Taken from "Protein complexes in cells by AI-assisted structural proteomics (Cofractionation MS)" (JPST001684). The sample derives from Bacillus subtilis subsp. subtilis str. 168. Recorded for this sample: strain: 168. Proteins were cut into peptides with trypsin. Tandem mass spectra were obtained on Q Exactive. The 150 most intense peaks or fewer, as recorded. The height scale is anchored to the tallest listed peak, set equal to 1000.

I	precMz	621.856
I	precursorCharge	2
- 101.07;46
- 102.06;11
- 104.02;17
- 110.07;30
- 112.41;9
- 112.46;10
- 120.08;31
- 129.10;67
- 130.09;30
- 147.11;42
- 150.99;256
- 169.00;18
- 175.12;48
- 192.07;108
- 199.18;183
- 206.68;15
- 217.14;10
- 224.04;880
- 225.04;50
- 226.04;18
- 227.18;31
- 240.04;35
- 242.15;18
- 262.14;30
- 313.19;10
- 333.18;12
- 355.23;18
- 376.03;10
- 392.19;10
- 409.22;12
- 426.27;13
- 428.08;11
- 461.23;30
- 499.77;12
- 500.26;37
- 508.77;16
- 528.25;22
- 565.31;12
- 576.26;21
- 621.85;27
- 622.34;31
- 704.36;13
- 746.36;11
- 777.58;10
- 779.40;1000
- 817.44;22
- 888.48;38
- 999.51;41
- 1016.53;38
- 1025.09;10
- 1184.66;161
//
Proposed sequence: IIQALKDQADK
Estimated confidence: 99%
Theoretical neutral mass: 1241.6980 Da | Matched intensity: 22% | Cleavages seen: 10 of 10 | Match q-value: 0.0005 | Taxon: Bacillus subtilis | Precursor neutral mass: 1241.697 Da | Order taken from the database: none
Assigned peaks: {"147.11": "y1 +K", "262.14": "y2 +D", "333.18": "y3 +A", "461.23": "y4 +Q", "576.26": "y5 +D", "704.36": "y6 +K", "817.44": "y7 +L", "409.22": "y7 2+", "888.48": "y8 +A", "1016.53": "y9 +Q", "508.77": "y9 2+", "565.31": "y10 2+ +I", "227.18": "b2 +II", "355.23": "b3 +Q", "426.27": "b4 +A", "129.10": "y1-H2O", "130.09": "y1-NH3", "999.51": "y9-NH3", "499.77": "y9-H2O 2+", "500.26": "y9-NH3 2+", "199.18": "a2", "621.85": "parent 2+", "101.07": "imm. Q"}